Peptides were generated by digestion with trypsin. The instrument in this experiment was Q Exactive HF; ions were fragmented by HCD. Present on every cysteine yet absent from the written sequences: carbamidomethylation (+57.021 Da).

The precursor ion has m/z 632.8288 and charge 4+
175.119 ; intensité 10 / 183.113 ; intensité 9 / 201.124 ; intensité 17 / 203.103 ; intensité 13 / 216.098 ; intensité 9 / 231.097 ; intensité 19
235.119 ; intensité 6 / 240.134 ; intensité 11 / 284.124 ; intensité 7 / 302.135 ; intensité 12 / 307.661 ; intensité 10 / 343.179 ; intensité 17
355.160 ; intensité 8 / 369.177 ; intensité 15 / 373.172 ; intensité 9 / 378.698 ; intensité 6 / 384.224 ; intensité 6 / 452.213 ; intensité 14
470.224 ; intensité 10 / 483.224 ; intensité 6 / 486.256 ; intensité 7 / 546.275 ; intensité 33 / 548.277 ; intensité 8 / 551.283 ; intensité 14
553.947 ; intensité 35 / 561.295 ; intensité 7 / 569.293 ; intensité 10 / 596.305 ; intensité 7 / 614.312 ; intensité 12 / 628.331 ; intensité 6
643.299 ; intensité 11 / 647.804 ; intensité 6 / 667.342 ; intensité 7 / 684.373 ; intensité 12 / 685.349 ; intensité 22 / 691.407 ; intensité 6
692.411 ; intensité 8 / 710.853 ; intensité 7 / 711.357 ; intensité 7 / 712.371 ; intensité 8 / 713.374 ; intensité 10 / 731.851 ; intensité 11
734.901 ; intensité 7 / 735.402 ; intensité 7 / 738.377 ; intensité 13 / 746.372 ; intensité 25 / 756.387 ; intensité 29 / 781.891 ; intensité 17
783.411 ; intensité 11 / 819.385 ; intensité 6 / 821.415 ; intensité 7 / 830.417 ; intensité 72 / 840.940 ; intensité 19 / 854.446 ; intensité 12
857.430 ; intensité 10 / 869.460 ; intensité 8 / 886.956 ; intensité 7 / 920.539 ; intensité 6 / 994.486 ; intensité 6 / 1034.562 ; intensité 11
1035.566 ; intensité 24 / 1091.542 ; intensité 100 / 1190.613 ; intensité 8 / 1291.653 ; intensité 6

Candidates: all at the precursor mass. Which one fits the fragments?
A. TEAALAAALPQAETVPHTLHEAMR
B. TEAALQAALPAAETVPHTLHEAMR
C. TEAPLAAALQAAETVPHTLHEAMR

Result: B, TEAALQAALPAAETVPHTLHEAMR. Count of matched b and y ions: 18 for A, 22 for B and 16 for C.

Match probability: 99%
Fragment annotation: {"y1": 175.119, "int TV-H2O": 183.113, "int TV": 201.124, "a2": 203.103, "b2": 231.097, "int PH": 235.119, "int PAA": 240.134, "b3-H2O": 284.124, "b3": 302.135, "b4-H2O": 355.160, "int PAAE": 369.177, "b4": 373.172, "y6++": 378.698, "int AALQ": 384.224, "int PAAET": 470.224, "b5": 486.256, "y9++": 546.275, "y15+++": 553.947, "int PAAETV": 569.293, "b6-H2O": 596.305, "b6": 614.312, "p-H2O++++": 628.331, "y5": 643.299, "b7-H2O": 667.342, "b7": 685.349, "y12++": 710.853, "y12++ isotope": 711.357, "b8-H2O": 738.377, "y13++": 746.372, "b8": 756.387, "y14++": 781.891, "y15-H2O++": 821.415, "y15++": 830.417, "y7": 857.430, "b18++": 886.956, "y8": 994.486, "y9": 1091.542, "y10": 1190.613, "y11": 1291.653}